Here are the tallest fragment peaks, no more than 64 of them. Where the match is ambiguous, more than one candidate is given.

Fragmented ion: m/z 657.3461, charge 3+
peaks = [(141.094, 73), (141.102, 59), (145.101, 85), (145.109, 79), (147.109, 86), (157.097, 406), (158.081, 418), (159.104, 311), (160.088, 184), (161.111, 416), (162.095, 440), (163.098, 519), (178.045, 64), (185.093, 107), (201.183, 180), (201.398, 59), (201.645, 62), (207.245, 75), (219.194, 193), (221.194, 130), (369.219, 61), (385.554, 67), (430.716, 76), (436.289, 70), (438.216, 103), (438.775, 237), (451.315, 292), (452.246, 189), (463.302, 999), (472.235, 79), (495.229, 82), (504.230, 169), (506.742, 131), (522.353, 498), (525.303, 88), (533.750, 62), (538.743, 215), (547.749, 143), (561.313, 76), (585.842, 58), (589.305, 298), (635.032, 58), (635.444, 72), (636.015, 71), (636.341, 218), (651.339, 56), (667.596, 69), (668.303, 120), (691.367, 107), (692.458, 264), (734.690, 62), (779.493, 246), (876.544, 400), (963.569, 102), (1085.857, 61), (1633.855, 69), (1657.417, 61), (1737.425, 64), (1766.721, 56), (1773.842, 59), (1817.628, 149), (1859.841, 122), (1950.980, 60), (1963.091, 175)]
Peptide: (+304.21)-M(+15.99)HPSSM(+15.99)SPSGIAK(+304.21) - 98%
Modifications: an iTRAQ 8-plex tag on the N-terminus, oxidation on M1, oxidation on M6 and an iTRAQ 8-plex tag on K13 | Elemental formula: C69[13C]14H140N22[15N]2O26S2 | Calculated mass: 1969.0222 Da | Backbone bonds with an ion: 10 of 12 | Observed mass: 1969.016 Da | Residues whose order the peaks leave open: P3-S5
Ion assignments: y2 (522.35), y6 (876.54), b2 (589.31), y1 (451.32), y4 (692.46), y5 (779.49), y6^2+ (438.78), b7-18^2+ (538.74), b1 (452.25), b6^2+ (504.23), b7^2+ (547.75), b10^2+ (668.30), y11^2+ (691.37), y7 (963.57), b2-64 (525.30), b6-18^2+ (495.23), b5^2+ (430.72), a2 (561.31), y3 (635.44), precursor-64^3+ (636.02), precursor-18^3+ (651.34)

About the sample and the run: Source species: Phaeodactylum tricornutum. Experimental condition: material: cells; fraction: fraction 2. Instrument = LTQ Orbitrap Velos.